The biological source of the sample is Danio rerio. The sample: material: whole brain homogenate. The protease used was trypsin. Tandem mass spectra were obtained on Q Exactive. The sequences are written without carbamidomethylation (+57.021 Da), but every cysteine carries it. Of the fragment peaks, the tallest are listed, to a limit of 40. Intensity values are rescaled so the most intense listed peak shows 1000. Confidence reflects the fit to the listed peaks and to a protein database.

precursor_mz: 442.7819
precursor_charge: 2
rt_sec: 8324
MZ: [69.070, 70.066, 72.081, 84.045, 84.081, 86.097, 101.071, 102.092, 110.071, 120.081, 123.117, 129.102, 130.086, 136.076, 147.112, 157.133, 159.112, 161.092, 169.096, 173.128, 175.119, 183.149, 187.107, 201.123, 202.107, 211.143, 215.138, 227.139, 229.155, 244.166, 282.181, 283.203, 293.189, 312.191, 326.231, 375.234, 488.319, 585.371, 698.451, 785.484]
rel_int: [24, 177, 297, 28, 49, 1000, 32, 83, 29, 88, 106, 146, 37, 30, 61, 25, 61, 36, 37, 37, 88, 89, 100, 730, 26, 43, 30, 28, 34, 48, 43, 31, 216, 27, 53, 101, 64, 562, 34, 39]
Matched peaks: 175.119 -> y1+ +R; 375.234 -> y3+ +TV; 488.319 -> y4+ +I; 585.371 -> y5+ +P; 293.189 -> y5++; 698.451 -> y6+ +I; 785.484 -> y7+ +S; 187.107 -> b2+ +VS; 169.096 -> b2-H2O+; 282.181 -> b3-H2O+; 159.112 -> a2+; 173.128 -> internal-SI-CO; 183.149 -> internal-IP-CO; 201.123 -> internal-SI; 211.143 -> internal-IP; 215.138 -> internal-IT; 312.191 -> internal-PIT; 70.066 -> P immonium; 72.081 -> V immonium; 86.097 -> L/I immonium
Candidate peptides:
1. VSIPITVR: confident
Explained intensity: 79% | Bond coverage: 6 of 7 | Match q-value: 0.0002